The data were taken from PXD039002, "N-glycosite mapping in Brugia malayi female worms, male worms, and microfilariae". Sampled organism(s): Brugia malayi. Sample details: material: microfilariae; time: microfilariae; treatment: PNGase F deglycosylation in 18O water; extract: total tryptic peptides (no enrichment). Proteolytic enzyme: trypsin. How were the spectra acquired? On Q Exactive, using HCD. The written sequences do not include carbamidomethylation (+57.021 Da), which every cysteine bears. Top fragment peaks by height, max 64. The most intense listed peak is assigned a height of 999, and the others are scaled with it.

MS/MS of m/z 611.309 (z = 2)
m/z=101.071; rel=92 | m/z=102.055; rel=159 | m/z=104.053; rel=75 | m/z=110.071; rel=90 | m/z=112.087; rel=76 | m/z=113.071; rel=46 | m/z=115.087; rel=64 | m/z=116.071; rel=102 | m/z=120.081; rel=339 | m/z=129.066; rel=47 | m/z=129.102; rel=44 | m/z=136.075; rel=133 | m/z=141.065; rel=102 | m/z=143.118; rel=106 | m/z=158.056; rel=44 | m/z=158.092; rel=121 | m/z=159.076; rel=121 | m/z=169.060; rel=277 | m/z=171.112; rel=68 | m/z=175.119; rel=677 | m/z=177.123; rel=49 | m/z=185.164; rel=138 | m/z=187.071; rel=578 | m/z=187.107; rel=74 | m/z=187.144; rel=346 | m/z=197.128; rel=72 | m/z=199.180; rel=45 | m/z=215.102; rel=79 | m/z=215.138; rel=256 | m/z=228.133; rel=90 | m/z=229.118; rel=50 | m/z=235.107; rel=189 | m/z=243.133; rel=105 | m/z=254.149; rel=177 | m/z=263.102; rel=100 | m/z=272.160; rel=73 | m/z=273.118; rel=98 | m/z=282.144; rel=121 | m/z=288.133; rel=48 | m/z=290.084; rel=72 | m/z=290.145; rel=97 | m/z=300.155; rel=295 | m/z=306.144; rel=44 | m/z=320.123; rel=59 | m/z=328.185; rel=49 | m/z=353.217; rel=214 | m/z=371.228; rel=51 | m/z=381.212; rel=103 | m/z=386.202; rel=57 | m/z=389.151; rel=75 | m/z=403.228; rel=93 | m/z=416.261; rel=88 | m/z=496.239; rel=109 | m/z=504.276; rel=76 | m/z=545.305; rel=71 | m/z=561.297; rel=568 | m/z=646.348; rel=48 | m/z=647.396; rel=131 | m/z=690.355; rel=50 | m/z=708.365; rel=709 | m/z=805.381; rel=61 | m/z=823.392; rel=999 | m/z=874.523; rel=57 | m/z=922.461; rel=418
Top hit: EGLVDFGTLDR
Reliability: 99%
Lower-ranked matches: nothing close
Chemical formula: C53H84N14O19
Calculated mass: 1220.6037 Da
Share of listed intensity explained: 78%
Order not fixed by the main ion series: E1-G2
Fragment annotation:
m/z=101.071; rel=92; assignment=unknown | m/z=102.055; rel=159; assignment=a1 | m/z=104.053; rel=75; assignment=unknown | m/z=110.071; rel=90; assignment=unknown | m/z=112.087; rel=76; assignment=immonium R-17 | m/z=113.071; rel=46; assignment=unknown | m/z=115.087; rel=64; assignment=unknown | m/z=116.071; rel=102; assignment=unknown | m/z=120.081; rel=339; assignment=immonium F | m/z=129.066; rel=47; assignment=unknown | m/z=129.102; rel=44; assignment=unknown | m/z=136.075; rel=133; assignment=unknown | m/z=141.065; rel=102; assignment=unknown | m/z=143.118; rel=106; assignment=int GL-28 | m/z=158.056; rel=44; assignment=unknown | m/z=158.092; rel=121; assignment=y1-17 | m/z=159.076; rel=121; assignment=a2 | m/z=169.060; rel=277; assignment=b2-18 | m/z=171.112; rel=68; assignment=int GL | m/z=175.119; rel=677; assignment=y1 | m/z=177.123; rel=49; assignment=unknown | m/z=185.164; rel=138; assignment=unknown | m/z=187.071; rel=578; assignment=b2 | m/z=187.107; rel=74; assignment=int VD-28 | m/z=187.144; rel=346; assignment=int TL-28 | m/z=197.128; rel=72; assignment=int TL-18 | m/z=199.180; rel=45; assignment=unknown | m/z=215.102; rel=79; assignment=int VD | m/z=215.138; rel=256; assignment=int TL | m/z=228.133; rel=90; assignment=unknown | m/z=229.118; rel=50; assignment=int LD | m/z=235.107; rel=189; assignment=int DF-28 | m/z=243.133; rel=105; assignment=unknown | m/z=254.149; rel=177; assignment=unknown | m/z=263.102; rel=100; assignment=int DF | m/z=272.160; rel=73; assignment=a3 | m/z=273.118; rel=98; assignment=y2-17 | m/z=282.144; rel=121; assignment=b3-18 | m/z=288.133; rel=48; assignment=int FGT-18 | m/z=290.084; rel=72; assignment=unknown | m/z=290.145; rel=97; assignment=y2 | m/z=300.155; rel=295; assignment=b3 | m/z=306.144; rel=44; assignment=int FGT | m/z=320.123; rel=59; assignment=int DFG | m/z=328.185; rel=49; assignment=int LVD | m/z=353.217; rel=214; assignment=unknown | m/z=371.228; rel=51; assignment=unknown | m/z=381.212; rel=103; assignment=b4-18 | m/z=386.202; rel=57; assignment=y3-17 | m/z=389.151; rel=75; assignment=unknown | m/z=403.228; rel=93; assignment=y3 | m/z=416.261; rel=88; assignment=unknown | m/z=496.239; rel=109; assignment=b5-18 | m/z=504.276; rel=76; assignment=y4 | m/z=545.305; rel=71; assignment=unknown | m/z=561.297; rel=568; assignment=y5 | m/z=646.348; rel=48; assignment=unknown | m/z=647.396; rel=131; assignment=unknown | m/z=690.355; rel=50; assignment=y6-18 | m/z=708.365; rel=709; assignment=y6 | m/z=805.381; rel=61; assignment=y7-18 | m/z=823.392; rel=999; assignment=y7 | m/z=874.523; rel=57; assignment=unknown | m/z=922.461; rel=418; assignment=y8